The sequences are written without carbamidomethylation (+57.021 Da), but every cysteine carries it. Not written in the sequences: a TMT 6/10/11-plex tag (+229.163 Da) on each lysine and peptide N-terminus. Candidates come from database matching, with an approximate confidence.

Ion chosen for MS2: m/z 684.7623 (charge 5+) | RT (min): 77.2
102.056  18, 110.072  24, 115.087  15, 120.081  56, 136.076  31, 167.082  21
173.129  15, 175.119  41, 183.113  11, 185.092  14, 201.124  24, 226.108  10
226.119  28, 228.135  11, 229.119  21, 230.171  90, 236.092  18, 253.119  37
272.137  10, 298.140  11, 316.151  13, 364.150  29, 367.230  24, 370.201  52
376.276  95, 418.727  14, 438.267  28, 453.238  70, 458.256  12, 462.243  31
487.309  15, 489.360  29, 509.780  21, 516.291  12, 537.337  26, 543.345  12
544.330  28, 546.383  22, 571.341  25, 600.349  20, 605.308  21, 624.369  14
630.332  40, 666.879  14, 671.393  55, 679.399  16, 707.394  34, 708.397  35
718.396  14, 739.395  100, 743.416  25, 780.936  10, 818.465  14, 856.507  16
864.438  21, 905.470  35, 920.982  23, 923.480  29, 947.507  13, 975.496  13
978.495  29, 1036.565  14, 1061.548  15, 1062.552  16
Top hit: HAVSDPSILDSLDLNEDEREVLINNINR [firm]
Precursor mass error: +6.4 ppm
Backbone bonds with an ion: 16 of 27
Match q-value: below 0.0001
Labelled peaks: 739.395: b5, 230.171: intact tag, 453.238: b7-H2O(2+), 370.201: b5(2+), 175.119: y1, 630.332: y5, 905.470: b7-H2O, 462.243: b7(2+), 978.495: y16(2+), 923.480: b7, 438.267: b2, 537.337: b3, 743.416: y6, 367.230: b1, 201.124: int SI, 110.072: immonium H, 920.982: y15(2+), 864.438: y14(2+), 167.082: int PS-H2O, 509.780: b8-H2O(2+), 229.119: int LD, 102.056: immonium E, 856.507: y7, 173.129: int SI-CO, 418.727: b6(2+), 1036.565: b8, 185.092: int PS, 624.369: b4, 316.151: int LDS, 516.291: y4, 298.140: int LDS-H2O, 228.135: int LN, 183.113: int SI-H2O, 272.137: y2-NH3

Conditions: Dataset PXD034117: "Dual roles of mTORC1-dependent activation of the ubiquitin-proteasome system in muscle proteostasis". The material is from Mus musculus. Proteomics of mouse muscle with chronic mTORC1 stimulation through muscle-specific Tsc1 deletion, with or without PKB/Akt stimulation, compared with controls. The study tests how mTORC1 drives ubiquitin-proteasome system stimulation and muscle atrophy. Sample details: material: skeletal muscle. The enzyme used for digestion was trypsin. Instrument used: Q Exactive HF.